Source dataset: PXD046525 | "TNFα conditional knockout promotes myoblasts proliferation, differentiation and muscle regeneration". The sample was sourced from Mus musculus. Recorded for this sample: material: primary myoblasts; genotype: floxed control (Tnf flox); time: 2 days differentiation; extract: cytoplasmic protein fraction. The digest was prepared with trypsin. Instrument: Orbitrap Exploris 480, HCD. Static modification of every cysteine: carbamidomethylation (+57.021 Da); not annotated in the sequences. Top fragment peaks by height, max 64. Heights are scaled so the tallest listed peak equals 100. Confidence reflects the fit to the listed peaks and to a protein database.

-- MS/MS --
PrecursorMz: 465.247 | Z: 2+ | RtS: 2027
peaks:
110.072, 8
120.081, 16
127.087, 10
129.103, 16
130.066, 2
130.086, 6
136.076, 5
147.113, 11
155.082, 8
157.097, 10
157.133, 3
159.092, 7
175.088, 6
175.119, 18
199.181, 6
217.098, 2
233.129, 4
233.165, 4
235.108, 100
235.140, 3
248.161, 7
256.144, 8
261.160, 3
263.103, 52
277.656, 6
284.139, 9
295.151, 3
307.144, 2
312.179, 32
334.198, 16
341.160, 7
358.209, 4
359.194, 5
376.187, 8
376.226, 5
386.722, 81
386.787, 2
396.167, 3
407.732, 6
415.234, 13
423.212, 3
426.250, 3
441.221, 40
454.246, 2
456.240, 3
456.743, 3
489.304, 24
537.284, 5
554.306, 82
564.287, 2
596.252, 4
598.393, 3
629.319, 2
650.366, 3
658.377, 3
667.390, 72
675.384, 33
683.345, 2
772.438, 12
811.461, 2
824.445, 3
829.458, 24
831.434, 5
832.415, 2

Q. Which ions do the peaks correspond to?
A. 175.119 [y1+ +R], 312.179 [y2+ +H], 441.221 [y3+ +E], 554.306 [y4+ +L], 277.656 [y4++], 667.390 [y5+ +L], 334.198 [y5++], 407.732 [y6++ +F], 263.103 [b2+ +DF], 376.187 [b3+ +L], 295.151 [y2-NH3+], 423.212 [y3-H2O+], 537.284 [y4-NH3+], 650.366 [y5-NH3+], 235.108 [a2+], 456.240 [parent-H2O++], 233.165 [internal FL-CO], 261.160 [internal FL], 110.072 [imm. H], 120.081 [imm. F]

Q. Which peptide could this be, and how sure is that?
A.
1. DFLLEHR, firm, 99%

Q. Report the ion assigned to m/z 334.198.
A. That peak, m/z 334.198, is y5++: the last 5 residues (LLEHR), charge 2+.

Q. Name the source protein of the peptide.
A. Syntaxin-18 (Stx18, Q8VDS8), residues 65 to 71.